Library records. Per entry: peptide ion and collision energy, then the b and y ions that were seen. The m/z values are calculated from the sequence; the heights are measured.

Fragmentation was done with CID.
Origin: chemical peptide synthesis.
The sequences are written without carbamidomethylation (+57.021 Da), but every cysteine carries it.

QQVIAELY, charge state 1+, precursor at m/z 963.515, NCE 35
356.193 2 b(3)
424.208 7 y(3)
469.277 6 b(4)
495.245 2 y(4)
540.314 4 b(5)
608.329 7 y(5)
669.357 25 b(6)
707.397 7 y(6)
782.441 100 b(7)
835.456 3 y(7)

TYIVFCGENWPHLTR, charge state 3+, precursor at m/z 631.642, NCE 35
263.658 2 y(4)++
265.118 18 b(2)
276.167 1 y(2)
312.185 1 y(5)++
378.202 17 b(3)
389.251 1 y(3)
405.224 3 y(6)++
462.246 2 y(7)++
477.271 10 b(4)
526.310 2 y(4)
555.278 9 y(9)++
623.362 9 y(5)
624.339 5 b(5)
708.828 69 y(11)++
758.362 75 y(12)++
784.370 3 b(6)
809.442 1 y(6)
814.904 100 y(13)++
896.435 1 y(14)++
1084.477 1 b(9)

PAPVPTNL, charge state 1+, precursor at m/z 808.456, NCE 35
246.145 2 y(2)
266.150 2 b(3)
347.193 1 y(3)
365.218 13 b(4)
444.245 100 y(4)
563.319 2 b(6)
640.366 97 y(6)
677.362 15 b(7)
711.404 3 y(7)

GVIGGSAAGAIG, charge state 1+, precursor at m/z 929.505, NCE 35
459.256 1 y(6)
542.293 2 b(7)
613.330 6 b(8)
660.331 3 y(9)
670.352 5 b(9)
741.389 50 b(10)
773.415 5 y(10)
854.473 100 b(11)

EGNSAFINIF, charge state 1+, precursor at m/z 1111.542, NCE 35
606.252 3 b(6)
653.366 8 y(5)
719.336 13 b(7)
724.403 2 y(6)
833.379 12 b(8)
925.478 2 y(8)
946.463 100 b(9)
982.499 1 y(9)

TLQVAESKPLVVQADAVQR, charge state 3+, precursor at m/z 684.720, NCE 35
215.139 2 b(2)
303.178 10 y(2)
330.177 1 y(6)++
343.198 15 b(3)
394.206 11 y(7)++
402.246 15 y(3)
442.266 14 b(4)
443.741 19 y(8)++
473.283 16 y(4)
477.766 2 b(9)++
493.275 3 y(9)++
513.303 19 b(5)
534.308 3 b(10)++
549.817 2 y(10)++
583.843 24 b(11)++
588.310 66 y(5)
598.343 16 y(11)++
633.377 40 b(12)++
642.346 28 b(6)
659.347 65 y(6)
662.391 45 y(12)++
697.406 17 b(13)++
705.907 41 y(13)++
729.378 14 b(7)
732.925 50 b(14)++
770.428 71 y(14)++
787.406 58 y(7)
790.438 18 b(15)++
805.947 100 y(15)++
825.957 13 b(16)++
855.481 72 y(16)++
857.473 17 b(8)
875.491 20 b(17)++
886.474 19 y(8)
919.510 37 y(17)++
939.520 13 b(18)++
954.525 3 b(9)
985.543 2 y(9)
1067.609 4 b(10)
1166.678 23 b(11)
1195.679 2 y(11)
1265.746 9 b(12)

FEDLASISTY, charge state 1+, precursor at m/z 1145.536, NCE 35
392.145 20 b(3)
483.245 2 y(4)
505.229 8 b(4)
570.277 10 y(5)
576.266 20 b(5)
641.314 10 y(6)
663.298 30 b(6)
754.398 5 y(7)
776.383 100 b(7)
863.415 20 b(8)
869.425 3 y(8)
964.462 37 b(9)

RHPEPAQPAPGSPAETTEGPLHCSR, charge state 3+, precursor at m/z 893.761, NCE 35
294.167 4 b(2)
309.161 1 b(5)++
385.192 3 y(6)++
408.709 14 b(7)++
413.703 10 y(7)++
422.182 14 y(3)
457.236 7 b(8)++
478.224 3 y(8)++
492.754 24 b(9)++
520.263 24 b(4)
528.748 9 y(9)++
541.281 4 b(10)++
559.241 21 y(4)
579.272 4 y(10)++
613.307 6 b(12)++
617.315 3 b(5)
643.793 6 y(11)++
661.834 6 b(13)++
672.325 9 y(5)
679.312 3 y(12)++
688.353 20 b(6)
697.352 10 b(14)++
727.838 44 y(13)++
761.873 13 b(15)++
769.377 36 y(6)
771.354 13 y(14)++
799.865 49 y(15)++
812.397 21 b(16)++
816.411 66 b(7)
826.399 60 y(7)
848.391 100 y(16)++
862.921 23 b(17)++
883.910 7 y(17)++
913.464 3 b(8)
927.442 33 b(18)++
932.436 36 y(18)++
955.441 31 y(8)
955.953 36 b(19)++
984.501 76 b(9)
996.466 3 y(19)++
1004.480 7 b(20)++
1031.984 3 y(20)++
1056.489 24 y(9)
1061.022 17 b(21)++
1080.511 27 y(21)++
1081.554 9 b(10)
1129.551 21 b(22)++
1138.575 7 b(11)
1157.537 23 y(10)
1193.558 20 y(23)++
1209.566 4 b(23)++
1225.607 23 b(12)
1253.082 7 b(24)++
1262.088 6 y(24)++
1286.579 11 y(11)
1322.660 1 b(13)
1357.616 3 y(12)
1454.669 20 y(13)
1522.740 3 b(15)
1541.701 1 y(14)
1598.723 3 y(15)
1695.776 14 y(16)
1853.878 3 b(18)

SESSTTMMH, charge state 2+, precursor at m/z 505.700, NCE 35
156.077 3 y(1)
217.082 35 b(2)
287.117 3 y(2)
304.114 7 b(3)
391.146 2 b(4)
397.662 3 y(7)++
418.158 7 y(3)
462.184 2 y(8)++
492.194 3 b(5)
519.205 10 y(4)
593.241 2 b(6)
620.253 11 y(5)
707.285 15 y(6)
724.282 2 b(7)
794.317 100 y(7)
855.322 4 b(8)

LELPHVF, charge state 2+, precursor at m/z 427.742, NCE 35
166.086 11 y(1)
243.134 70 b(2)
265.155 3 y(2)
295.668 2 b(5)++
306.679 2 y(5)++
345.203 8 b(6)++
356.218 16 b(3)
402.214 9 y(3)
499.266 35 y(4)
590.330 4 b(5)
612.350 100 y(5)
689.398 9 b(6)
741.393 8 y(6)

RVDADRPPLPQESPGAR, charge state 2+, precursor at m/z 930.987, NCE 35
371.204 16 b(3)
400.230 2 y(4)
442.241 2 b(4)
487.262 16 y(5)
557.268 61 b(5)
652.857 7 y(12)++
687.860 5 b(12)++
713.369 7 b(6)
731.376 2 b(13)++
745.889 9 y(14)++
803.403 7 y(15)++
808.413 2 b(15)++
841.416 5 y(8)
843.932 48 b(16)++
852.937 100 y(16)++
907.474 5 b(8)
1148.606 32 y(11)
1245.670 5 b(11)
1304.707 64 y(12)
1374.712 14 b(12)
1490.771 18 y(14)

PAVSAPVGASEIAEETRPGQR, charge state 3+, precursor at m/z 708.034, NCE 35
268.166 3 b(3)
355.198 1 b(4)
426.235 5 b(5)
750.874 5 y(14)++
800.408 1 y(15)++
848.934 100 y(16)++
884.453 19 y(17)++
927.969 59 y(18)++
977.503 49 y(19)++
1013.022 12 y(20)++

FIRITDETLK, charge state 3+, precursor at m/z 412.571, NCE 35
130.602 1 y(2)++
147.113 3 y(1)
209.134 2 b(3)++
260.197 2 y(2)
261.160 10 b(2)
265.676 2 b(4)++
303.161 2 y(5)++
316.200 11 b(5)++
353.685 7 y(6)++
361.245 10 y(3)
373.713 9 b(6)++
417.261 5 b(3)
438.235 2 b(7)++
488.277 100 y(8)++
488.759 52 b(8)++
490.287 12 y(4)
530.345 5 b(4)
544.819 48 y(9)++
545.301 36 b(9)++
605.314 16 y(5)
631.393 7 b(5)
706.362 4 y(6)
746.420 1 b(6)
976.510 1 b(8)